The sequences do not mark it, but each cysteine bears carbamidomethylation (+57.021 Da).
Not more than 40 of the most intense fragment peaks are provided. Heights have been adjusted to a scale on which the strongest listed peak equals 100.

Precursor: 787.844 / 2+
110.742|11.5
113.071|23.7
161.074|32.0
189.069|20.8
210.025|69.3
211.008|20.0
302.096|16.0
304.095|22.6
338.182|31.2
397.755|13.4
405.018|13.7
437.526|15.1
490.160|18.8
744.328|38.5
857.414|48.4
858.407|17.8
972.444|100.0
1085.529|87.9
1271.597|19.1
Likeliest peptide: [Acetyl]-M[Oxidation]DNAIDLYNEYR
Confidence in the match: highly likely
Molecular formula: C67H99N17O25S
Matched intensity: 52%
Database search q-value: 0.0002
Measured neutral mass: 1573.673 Da
Order not fixed by the main ion series: M1-A4, Y8-E10, Y11-R12
Peak identities: 338.182 = y2 | 490.160 = b4 | 744.328 = y5 | 857.414 = y6 | 972.444 = y7 | 1085.529 = y8

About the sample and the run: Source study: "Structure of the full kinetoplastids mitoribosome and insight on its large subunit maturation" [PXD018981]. The study covers Leishmania tarentolae and Trypanosoma cruzi cruzi. Enzyme used for proteolysis: trypsin. The experiment used Q Exactive as its mass spectrometer.